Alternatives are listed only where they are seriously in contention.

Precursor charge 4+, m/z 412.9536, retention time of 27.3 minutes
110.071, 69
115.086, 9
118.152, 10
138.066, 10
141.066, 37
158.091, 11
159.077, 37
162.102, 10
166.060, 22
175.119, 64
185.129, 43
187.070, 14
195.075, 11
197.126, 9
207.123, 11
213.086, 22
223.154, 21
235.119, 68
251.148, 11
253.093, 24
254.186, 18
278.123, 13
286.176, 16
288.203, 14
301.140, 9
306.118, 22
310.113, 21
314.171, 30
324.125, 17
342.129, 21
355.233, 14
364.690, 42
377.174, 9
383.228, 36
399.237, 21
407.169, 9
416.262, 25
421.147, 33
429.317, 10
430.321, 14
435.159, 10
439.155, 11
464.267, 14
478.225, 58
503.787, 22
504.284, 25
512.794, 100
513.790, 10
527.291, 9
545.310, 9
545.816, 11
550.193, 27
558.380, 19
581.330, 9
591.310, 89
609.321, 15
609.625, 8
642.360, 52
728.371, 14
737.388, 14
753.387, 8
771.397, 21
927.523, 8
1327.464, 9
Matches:
#1 GEEGHDPK[Methyl]E[Methyl]PEQLR (confidence 70%)
#2 GEEGHD[Methyl]PK[Methyl]EPEQLR (confidence 10%)
#3 GEE[Methyl]GHDPK[Methyl]EPEQLR (confidence 5%)
From protein: Heterogeneous nuclear ribonucleoprotein A3 (Hnrnpa3, Q8BG05)
Taxon: Mus musculus
Ion assignments (top candidate): 110.07 is immonium H, 158.09 is y1-NH3+, 159.08 is a2+, 175.12 is y1+, 187.07 is b2+, 288.20 is y2+, 310.11 is int. GHD, 383.23 is int. PK[Methyl]E[Methyl], 399.24 is y3-NH3+, 407.17 is int. GHDP, 416.26 is y3+, 439.16 is int. EGHD, 464.27 is y7++, 503.79 is y8-H2O++, 504.28 is y8-NH3++, 512.79 is y8++, 527.29 is y4-H2O+, 545.31 is y4+, 609.32 is int. PK[Methyl]E[Methyl]PE, 642.36 is y5+, 737.39 is int. PK[Methyl]E[Methyl]PEQ, 927.52 is y7+

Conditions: Organism of origin: Mus musculus. Recorded for this sample: strain: C57BL/6; material: primary cortical neurons (embryonic, 7 days in vitro); medium: neurobasal medium with B27; extract: N-terminal peptide enrichment (TAILS); fraction: fraction 1. The proteins had been digested by trypsin. Data were collected with HCD fragmentation on LTQ Orbitrap.